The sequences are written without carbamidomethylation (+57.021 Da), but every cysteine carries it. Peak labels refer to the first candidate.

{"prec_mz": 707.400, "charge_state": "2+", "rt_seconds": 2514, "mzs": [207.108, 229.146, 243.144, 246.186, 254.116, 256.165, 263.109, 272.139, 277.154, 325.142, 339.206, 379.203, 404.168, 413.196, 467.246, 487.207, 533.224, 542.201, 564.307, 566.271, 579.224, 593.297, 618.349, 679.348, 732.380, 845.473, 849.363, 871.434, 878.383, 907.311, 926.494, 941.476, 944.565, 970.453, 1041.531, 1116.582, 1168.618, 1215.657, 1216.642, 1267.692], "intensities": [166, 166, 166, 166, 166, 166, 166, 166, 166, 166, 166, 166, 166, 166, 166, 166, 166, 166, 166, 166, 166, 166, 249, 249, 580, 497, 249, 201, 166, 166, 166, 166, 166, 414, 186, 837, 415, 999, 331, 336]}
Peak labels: y11 1215.66 | y10 1116.58 | y6 732.38 | y7 845.47 | b11 1168.62 | b12 1267.69 | y5 618.35 | int NK 243.14 | y2 246.19 | int VVG 256.17
Peptide: VVVGDVLNKEDVK, confident, 99%
Modifications: none
Formula: C62H108N16O21
Theoretical neutral mass: 1412.7875 Da
Matched intensity: 44%
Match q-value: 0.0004
Neutral mass: 1412.785 Da

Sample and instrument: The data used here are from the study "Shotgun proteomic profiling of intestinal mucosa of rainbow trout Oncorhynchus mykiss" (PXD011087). Source organism: Oncorhynchus mykiss. Conditions of this sample: material: posterior intestinal mucosa; treatment: Yersinia ruckeri biotype 1 (CSF007-82) bath exposure; time: 3 days post exposure; extract: FASP tryptic digest. The protein sample was treated with trypsin for digestion. Instrument | TripleTOF 5600.